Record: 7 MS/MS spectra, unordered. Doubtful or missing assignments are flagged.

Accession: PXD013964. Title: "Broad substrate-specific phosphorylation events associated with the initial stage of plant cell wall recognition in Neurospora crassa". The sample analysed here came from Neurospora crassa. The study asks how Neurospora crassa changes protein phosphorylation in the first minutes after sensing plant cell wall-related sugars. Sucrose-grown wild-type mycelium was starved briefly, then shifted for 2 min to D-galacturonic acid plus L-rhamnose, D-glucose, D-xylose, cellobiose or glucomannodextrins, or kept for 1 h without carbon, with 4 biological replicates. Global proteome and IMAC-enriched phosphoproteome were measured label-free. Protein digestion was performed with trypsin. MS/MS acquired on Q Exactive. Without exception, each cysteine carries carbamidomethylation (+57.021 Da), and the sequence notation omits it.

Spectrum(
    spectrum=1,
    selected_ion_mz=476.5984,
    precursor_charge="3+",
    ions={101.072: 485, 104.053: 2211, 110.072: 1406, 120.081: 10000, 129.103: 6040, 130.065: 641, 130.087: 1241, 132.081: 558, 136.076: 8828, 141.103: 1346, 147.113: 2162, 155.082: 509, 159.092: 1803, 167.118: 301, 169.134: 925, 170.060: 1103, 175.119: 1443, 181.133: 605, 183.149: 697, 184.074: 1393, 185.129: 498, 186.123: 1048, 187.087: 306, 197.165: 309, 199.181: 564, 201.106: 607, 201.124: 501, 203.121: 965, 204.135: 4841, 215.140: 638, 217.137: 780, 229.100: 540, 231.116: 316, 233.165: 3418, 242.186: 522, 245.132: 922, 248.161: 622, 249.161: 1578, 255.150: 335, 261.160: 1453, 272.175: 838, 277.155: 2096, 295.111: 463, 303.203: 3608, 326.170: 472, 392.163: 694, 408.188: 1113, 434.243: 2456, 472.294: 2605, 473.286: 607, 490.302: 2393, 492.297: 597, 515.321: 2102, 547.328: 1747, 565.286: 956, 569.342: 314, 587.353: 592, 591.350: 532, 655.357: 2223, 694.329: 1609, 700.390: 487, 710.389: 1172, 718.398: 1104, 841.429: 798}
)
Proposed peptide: KLFTPMYLMVGK
Reliability: almost certain, 99%
Chemical formula: C68H110N14O15S2
Matched intensity: 71%
Bonds covered: 9 of 11
Order not shown by the fragments: K1-L2, F3-T4
Identified fragments:
- Imm-M, 104.05
- Imm-F, 120.08
- y1-H2O, 129.10
- y1-NH3, 130.09
- Imm-Y, 136.08
- y1, 147.11
- b3-H2O^2+, 186.12
- internal PM-CO, 201.11
- internal MV-CO, 203.12
- y2, 204.14
- internal LM-CO, 217.14
- internal PM, 229.10
- internal MV, 231.12
- internal LF-CO, 233.17
- b2, 242.19
- internal LM, 245.13
- internal YL-CO, 249.16
- internal LF, 261.16
- internal YL, 277.16
- internal MY, 295.11
- y3, 303.20
- internal PMY, 392.16
- y4, 434.24
- b4-H2O, 472.29
- b4, 490.30
- y5, 547.33
- b5-H2O, 569.34
- b5, 587.35
- b6-H2O, 700.39
- y6, 710.39
- b6, 718.40
- y7, 841.43

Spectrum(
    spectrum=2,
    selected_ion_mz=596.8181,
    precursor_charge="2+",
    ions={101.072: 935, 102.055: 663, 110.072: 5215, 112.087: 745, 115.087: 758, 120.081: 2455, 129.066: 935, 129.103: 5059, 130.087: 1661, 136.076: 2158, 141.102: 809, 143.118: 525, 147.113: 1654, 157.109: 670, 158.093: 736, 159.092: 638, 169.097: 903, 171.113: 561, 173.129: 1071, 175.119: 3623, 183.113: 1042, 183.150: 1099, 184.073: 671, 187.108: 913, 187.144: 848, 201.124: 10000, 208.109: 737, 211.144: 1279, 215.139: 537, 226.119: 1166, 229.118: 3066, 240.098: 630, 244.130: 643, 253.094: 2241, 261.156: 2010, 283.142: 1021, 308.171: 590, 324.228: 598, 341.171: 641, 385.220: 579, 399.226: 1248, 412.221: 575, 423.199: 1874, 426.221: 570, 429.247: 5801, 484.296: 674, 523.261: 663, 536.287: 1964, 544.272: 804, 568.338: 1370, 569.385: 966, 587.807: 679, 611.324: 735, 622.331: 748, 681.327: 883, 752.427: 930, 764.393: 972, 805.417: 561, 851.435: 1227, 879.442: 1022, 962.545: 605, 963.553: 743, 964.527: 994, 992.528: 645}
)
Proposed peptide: DILGLHDPANK
Reliability: almost certain, 99%
Chemical formula: C52H85N15O17
Matched intensity: 58%
Bonds covered: 8 of 10
Order not shown by the fragments: D1-I2, P8-A9
Identified fragments:
- Imm-H, 110.07
- y1-H2O, 129.10
- y1-NH3, 130.09
- internal PA-CO, 141.10
- internal LG-CO, 143.12
- y1, 147.11
- internal PA, 169.10
- internal LG, 171.11
- a2, 201.12
- b2, 229.12
- y2-NH3, 244.13
- internal HD, 253.09
- y2, 261.16
- internal PAN, 283.14
- internal GLH, 308.17
- y6^2+, 341.17
- b4, 399.23
- y4-NH3, 412.22
- internal GLHD, 423.20
- y8^2+, 426.22
- y4, 429.25
- y5, 544.27
- p-H2O^2+, 587.81
- y6, 681.33
- b7, 764.39
- y8, 851.44
- y9, 964.53

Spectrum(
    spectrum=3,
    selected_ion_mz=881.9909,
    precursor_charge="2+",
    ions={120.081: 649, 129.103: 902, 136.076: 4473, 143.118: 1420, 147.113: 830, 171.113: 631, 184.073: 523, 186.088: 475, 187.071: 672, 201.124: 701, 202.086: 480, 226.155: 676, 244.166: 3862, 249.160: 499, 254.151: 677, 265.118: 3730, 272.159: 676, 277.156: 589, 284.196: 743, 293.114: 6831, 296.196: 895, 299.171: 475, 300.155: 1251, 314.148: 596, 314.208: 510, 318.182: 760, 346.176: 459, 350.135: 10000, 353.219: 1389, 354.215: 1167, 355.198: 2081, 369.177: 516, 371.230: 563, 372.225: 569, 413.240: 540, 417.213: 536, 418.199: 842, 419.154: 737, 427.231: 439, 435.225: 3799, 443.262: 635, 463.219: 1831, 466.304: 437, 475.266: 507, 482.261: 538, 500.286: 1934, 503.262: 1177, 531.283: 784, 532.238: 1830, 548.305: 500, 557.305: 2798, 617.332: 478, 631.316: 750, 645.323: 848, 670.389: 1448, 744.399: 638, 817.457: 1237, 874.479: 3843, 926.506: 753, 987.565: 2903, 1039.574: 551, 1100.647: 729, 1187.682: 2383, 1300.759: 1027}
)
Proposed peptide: YEGIISIIGFLGGAQPK
Reliability: almost certain, 99%
Chemical formula: C83H131N19O23
Matched intensity: 80%
Bonds covered: 15 of 16
Order not shown by the fragments: Y1-E2
Identified fragments:
- Imm-F, 120.08
- y1-H2O, 129.10
- Imm-Y, 136.08
- internal GI-CO, 143.12
- y1, 147.11
- internal GI, 171.11
- internal GGA, 186.09
- internal EG, 187.07
- internal IS, 201.12
- y2-H2O, 226.16
- y2, 244.17
- a2, 265.12
- internal GII, 284.20
- b2, 293.11
- internal IIS-H2O, 296.20
- internal LGGA, 299.17
- internal EGI, 300.16
- internal GGAQ, 314.15
- internal IIS, 314.21
- internal IGF, 318.18
- b3, 350.14
- y3-H2O, 354.22
- y3-NH3, 355.20
- internal GIIS, 371.23
- y3, 372.23
- internal EGII, 413.24
- a4, 435.23
- y4, 443.26
- b4, 463.22
- y5, 500.29
- y6, 557.31
- b6-H2O, 645.32
- y7, 670.39
- y8, 817.46
- y9, 874.48
- y10, 987.57
- y11, 1100.65
- y12, 1187.68
- y13, 1300.76

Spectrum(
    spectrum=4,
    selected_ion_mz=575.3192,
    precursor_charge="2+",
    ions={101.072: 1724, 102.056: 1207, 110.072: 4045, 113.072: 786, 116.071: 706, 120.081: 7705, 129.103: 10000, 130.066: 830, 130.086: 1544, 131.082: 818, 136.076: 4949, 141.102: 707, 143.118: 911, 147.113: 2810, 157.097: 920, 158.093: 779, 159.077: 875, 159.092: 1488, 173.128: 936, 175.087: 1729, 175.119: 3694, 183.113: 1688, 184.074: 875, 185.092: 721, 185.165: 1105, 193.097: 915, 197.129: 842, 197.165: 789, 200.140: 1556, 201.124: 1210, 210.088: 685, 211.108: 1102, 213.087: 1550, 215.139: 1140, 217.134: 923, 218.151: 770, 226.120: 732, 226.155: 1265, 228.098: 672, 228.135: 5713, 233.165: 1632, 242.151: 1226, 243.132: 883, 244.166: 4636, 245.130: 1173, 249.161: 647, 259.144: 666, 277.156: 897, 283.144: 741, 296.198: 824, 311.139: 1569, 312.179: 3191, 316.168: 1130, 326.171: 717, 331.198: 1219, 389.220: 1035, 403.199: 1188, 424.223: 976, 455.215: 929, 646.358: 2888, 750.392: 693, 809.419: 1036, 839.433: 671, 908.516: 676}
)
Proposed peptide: INIYPFASPK
Reliability: almost certain, 99%
Chemical formula: C56H84N12O14
Matched intensity: 47%
Bonds covered: 6 of 9
Order not shown by the fragments: I1-N2, P5-A7
Identified fragments:
- Imm-F, 120.08
- y1-H2O, 129.10
- y1-NH3, 130.09
- Imm-Y, 136.08
- y1, 147.11
- a2, 200.14
- b2-NH3, 211.11
- y2-H2O, 226.16
- b2, 228.14
- y2, 244.17
- internal PFA, 316.17
- y3, 331.20
- internal PFAS, 403.20
- y6, 646.36
- y7, 809.42

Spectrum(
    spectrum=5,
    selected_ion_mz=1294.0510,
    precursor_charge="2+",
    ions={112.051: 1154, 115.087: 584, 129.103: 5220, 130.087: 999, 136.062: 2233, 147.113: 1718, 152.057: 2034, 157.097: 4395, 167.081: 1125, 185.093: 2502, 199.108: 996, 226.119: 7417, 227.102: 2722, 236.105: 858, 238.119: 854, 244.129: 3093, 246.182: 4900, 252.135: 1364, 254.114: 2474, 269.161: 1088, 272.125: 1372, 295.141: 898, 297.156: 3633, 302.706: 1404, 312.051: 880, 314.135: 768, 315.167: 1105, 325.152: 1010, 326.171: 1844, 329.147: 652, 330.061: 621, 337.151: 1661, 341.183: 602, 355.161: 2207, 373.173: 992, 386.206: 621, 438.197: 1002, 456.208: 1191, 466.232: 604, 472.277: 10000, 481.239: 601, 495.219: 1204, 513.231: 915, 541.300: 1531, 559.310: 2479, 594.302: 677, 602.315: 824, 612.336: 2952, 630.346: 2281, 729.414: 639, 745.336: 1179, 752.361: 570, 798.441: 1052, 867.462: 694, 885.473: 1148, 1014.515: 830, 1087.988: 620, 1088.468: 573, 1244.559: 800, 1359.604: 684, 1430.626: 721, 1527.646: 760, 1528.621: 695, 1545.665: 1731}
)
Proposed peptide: GVSAPSSTTGVDADDDESS[Phospho]VASPEVK
Reliability: more likely than not, 80%
Lower-ranked matches: GVSAPSSTTGVDADDDES[Phospho]SVASPEVK (less likely, 15%)
Same sequence; the site is what is uncertain.
Identified fragments for the leading candidate:
- a2, 129.10
- y1-NH3, 130.09
- y1, 147.11
- b2, 157.10
- internal PS-H2O, 167.08
- internal PS, 185.09
- internal PE-CO, 199.11
- b3-H2O, 226.12
- internal PE, 227.10
- b3, 244.13
- y2, 246.18
- internal PSS-H2O, 254.11
- internal PSS, 272.13
- b4-H2O, 297.16
- internal SPE, 314.14
- b4, 315.17
- internal PEV, 326.17
- internal PSST, 373.17
- y4, 472.28
- b6-H2O, 481.24
- y5-H2O, 541.30
- y5, 559.31
- y6-H2O, 612.34
- y6, 630.35
- y7, 729.41
- y8-H3PO4, 798.44
- y9-H3PO4, 885.47
- y10-H3PO4, 1014.52
- y22-H3PO4^2+, 1087.99
- y12-H3PO4, 1244.56
- y13-H3PO4, 1359.60
- y14-H3PO4, 1430.63
- y15-H3PO4, 1545.67

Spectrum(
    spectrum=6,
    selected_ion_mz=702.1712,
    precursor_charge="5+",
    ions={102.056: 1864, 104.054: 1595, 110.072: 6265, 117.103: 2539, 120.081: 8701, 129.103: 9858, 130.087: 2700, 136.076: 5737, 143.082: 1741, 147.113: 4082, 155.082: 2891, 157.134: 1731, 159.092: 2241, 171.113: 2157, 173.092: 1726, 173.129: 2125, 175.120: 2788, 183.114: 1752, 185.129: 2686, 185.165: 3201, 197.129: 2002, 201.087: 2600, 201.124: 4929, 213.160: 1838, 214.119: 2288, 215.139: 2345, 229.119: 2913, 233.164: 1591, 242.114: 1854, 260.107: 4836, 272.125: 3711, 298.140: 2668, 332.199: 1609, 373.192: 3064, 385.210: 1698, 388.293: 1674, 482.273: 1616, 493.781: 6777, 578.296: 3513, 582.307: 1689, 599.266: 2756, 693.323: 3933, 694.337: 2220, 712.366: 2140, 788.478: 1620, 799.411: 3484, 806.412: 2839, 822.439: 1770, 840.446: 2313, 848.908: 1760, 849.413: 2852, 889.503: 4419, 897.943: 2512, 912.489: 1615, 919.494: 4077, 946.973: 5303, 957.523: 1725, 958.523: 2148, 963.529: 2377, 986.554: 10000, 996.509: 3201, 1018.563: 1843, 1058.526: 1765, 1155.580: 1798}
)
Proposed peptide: VCIIHSLSMESPGREPVVIDLSTPGSLEDLKK
Reliability: highly likely, 90%
Chemical formula: C152H256N40O50S2
Matched intensity: 39%
Bonds covered: 9 of 31
Order not shown by the fragments: V1-C2, I4-E15, P16-V17, I19-T23, G25-D29, L30-K31
Identified fragments:
- Imm-E, 102.06
- Imm-M, 104.05
- Imm-H, 110.07
- y1-H2O, 129.10
- y1-NH3, 130.09
- y1, 147.11
- internal SPG, 242.11
- b2, 260.11
- b3, 373.19
- y3, 388.29
- internal REPV, 482.27
- y9^2+, 493.78
- internal PGSLED, 599.27
- b15^2+, 848.91
- b15^2+ M+1, 849.41
- y8, 889.50
- b17^2+, 946.97
- y9, 986.55
- b18^2+, 996.51

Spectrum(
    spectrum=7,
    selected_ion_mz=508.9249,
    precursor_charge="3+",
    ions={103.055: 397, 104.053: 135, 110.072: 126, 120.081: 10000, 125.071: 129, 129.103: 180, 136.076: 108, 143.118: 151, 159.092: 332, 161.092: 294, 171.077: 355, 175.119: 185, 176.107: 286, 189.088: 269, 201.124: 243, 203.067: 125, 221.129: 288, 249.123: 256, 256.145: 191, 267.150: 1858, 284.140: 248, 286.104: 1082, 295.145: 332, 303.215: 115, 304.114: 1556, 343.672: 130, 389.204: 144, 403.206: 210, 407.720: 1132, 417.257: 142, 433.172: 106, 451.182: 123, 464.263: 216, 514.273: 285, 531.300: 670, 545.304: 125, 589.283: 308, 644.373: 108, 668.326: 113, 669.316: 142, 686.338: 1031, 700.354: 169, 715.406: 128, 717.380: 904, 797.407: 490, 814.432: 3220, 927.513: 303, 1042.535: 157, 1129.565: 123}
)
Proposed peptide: FFTSDLPWNNRK
Reliability: almost certain, 99%
Chemical formula: C71H101N19O19
Matched intensity: 86%
Bonds covered: 9 of 11
Order not shown by the fragments: R11-K12
Identified fragments:
- Imm-F, 120.08
- y1-H2O, 129.10
- Imm-W, 159.09
- internal TS-CO, 161.09
- internal TS-H2O, 171.08
- internal TS, 189.09
- internal SD, 203.07
- internal FT-CO, 221.13
- internal FT, 249.12
- internal PW-CO, 256.15
- a2, 267.15
- internal PW, 284.14
- internal TSD-H2O, 286.10
- b2, 295.15
- y2, 303.22
- internal TSD, 304.11
- y6^2+, 407.72
- y3, 417.26
- internal FTSD, 451.18
- y7^2+, 464.26
- y4-NH3, 514.27
- y4, 531.30
- internal PWNNR, 668.33
- y5-NH3, 700.35
- y5, 717.38
- y6-NH3, 797.41
- y6, 814.43
- y7, 927.51
- y8, 1042.54
- y9, 1129.57